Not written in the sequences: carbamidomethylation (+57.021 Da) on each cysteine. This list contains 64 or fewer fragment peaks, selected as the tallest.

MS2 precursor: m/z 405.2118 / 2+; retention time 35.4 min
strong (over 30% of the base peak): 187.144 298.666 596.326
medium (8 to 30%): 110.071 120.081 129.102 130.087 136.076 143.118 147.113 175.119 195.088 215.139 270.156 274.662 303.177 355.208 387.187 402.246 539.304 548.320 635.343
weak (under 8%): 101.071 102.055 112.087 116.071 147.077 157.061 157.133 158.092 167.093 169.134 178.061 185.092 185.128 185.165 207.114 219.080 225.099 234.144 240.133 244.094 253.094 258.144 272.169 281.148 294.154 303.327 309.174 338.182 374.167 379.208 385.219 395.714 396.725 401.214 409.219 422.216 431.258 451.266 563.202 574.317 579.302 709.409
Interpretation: SSSPLYR, 90%
Theoretical neutral mass: 808.4079 Da; Precursor error: +1.4 ppm; Intensity explained: 13%; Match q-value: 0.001; Measured neutral mass: 808.409 Da
Annotation: 112.09 = imm R-NH3 | 136.08 = imm Y | 147.08 = a2 | 157.06 = b2-H2O | 158.09 = y1-NH3 | 175.12 = y1 | 244.09 = b3-H2O | 274.66 = y4^2 | 309.17 = y5-H2O^2 | 338.18 = y2 | 451.27 = y3 | 548.32 = y4 | 635.34 = y5

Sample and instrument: The enzyme used for digestion was trypsin. The method of fragmentation was HCD.